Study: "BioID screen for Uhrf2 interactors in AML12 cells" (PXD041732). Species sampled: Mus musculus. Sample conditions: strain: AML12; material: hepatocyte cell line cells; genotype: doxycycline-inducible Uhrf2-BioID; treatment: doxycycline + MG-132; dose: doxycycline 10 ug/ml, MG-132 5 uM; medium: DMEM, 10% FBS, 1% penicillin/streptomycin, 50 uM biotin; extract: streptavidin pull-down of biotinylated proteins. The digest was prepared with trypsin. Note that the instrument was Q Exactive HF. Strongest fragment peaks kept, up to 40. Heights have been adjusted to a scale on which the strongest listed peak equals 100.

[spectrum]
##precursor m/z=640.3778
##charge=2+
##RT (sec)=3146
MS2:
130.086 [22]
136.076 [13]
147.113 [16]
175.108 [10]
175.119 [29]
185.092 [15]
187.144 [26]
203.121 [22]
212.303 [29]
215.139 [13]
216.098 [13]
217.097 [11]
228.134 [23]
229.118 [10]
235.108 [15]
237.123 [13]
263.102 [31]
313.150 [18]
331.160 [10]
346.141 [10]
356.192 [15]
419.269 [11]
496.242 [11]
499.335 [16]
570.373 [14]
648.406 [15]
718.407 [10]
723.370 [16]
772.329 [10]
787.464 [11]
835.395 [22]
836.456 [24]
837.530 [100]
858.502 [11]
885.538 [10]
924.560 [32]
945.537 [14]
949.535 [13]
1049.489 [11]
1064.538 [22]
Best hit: LNQSPGLAPVKR, very strong, 99%
Modified residues: none
From protein: Activity-dependent neuroprotector homeobox protein (Adnp, Q9Z103)
Residues: 705-716
Measured neutral mass: 1278.741 Da
Order not fixed by the main ion series: L1-N2, P5-L7, P9-K11
Ions assigned:
mz,ion
175.119,y1
228.134,b2
313.150,internal QSP
356.192,b3
419.269,y8 2+
499.335,y4
570.373,y5
837.530,y8
924.560,y9